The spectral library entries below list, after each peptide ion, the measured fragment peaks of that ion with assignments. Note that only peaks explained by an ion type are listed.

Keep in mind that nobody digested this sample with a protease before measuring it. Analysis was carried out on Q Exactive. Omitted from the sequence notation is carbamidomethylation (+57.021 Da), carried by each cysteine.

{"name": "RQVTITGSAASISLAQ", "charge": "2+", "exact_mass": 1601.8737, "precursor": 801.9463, "peakList": [[147.077, 8643, "y1"], [173.129, 2301, "int(VT-CO)"], [201.123, 4050, "int(VT)"], [218.114, 8428, "y2"], [413.230, 1667, "b8-H2O++"], [448.751, 4617, "b9-H2O++"], [457.757, 1987, "b9++"], [493.277, 2512, "b10++"], [527.787, 4812, "b11-H2O++"], [536.792, 1956, "b11++"], [584.329, 1937, "b12-H2O++"], [598.367, 6621, "b5"], [825.454, 1650, "b8-H2O"], [843.474, 3630, "b8"], [914.504, 2419, "b9"], [985.542, 8267, "b10"], [1054.565, 10000, "b11-H2O"], [1072.574, 6245, "b11"], [1157.669, 8057, "a12"], [1185.668, 2484, "b12"], [1254.683, 5874, "b13-H2O"], [1272.689, 4331, "b13"], [1456.817, 4331, "b15"]]}
Confidence in the match: 99%

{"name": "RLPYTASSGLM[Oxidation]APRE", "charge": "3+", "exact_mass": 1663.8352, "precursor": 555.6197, "peakList": [[173.093, 654, "int(TA)"], [242.198, 718, "a2"], [254.161, 841, "int(PR)"], [270.193, 2966, "b2"], [278.148, 1062, "y5-CH4SO++"], [287.135, 459, "y2-NH3"], [307.176, 2495, "b5-H2O++"], [310.148, 803, "y5++"], [342.695, 1516, "b6-H2O++"], [366.689, 447, "y6++"], [367.246, 750, "b3"], [384.188, 1638, "y3-NH3"], [401.215, 5879, "y3"], [458.239, 872, "b9-H2O++"], [472.252, 7939, "y4"], [482.236, 428, "y9++"], [502.313, 1742, "a4"], [530.309, 5684, "b4"], [603.360, 1278, "a5"], [613.346, 6665, "b5-H2O"], [619.288, 10000, "y5"], [631.357, 6113, "b5"], [668.372, 1548, "y6-CH4SO"], [674.401, 3262, "a6"], [702.394, 6167, "b6"], [732.372, 1925, "y6"], [771.416, 1929, "b7-H2O"], [789.387, 4705, "y7"], [812.428, 3677, "y8-CH4SO"], [876.422, 2430, "y8"], [899.457, 3059, "y9-CH4SO"], [905.484, 1221, "a9"], [915.469, 410, "b9-H2O"], [933.480, 7568, "b9"], [963.458, 1913, "y9"], [970.492, 753, "y10-CH4SO"], [1018.571, 847, "a10"], [1046.564, 1815, "b10"]]}
Confidence in the match: 99%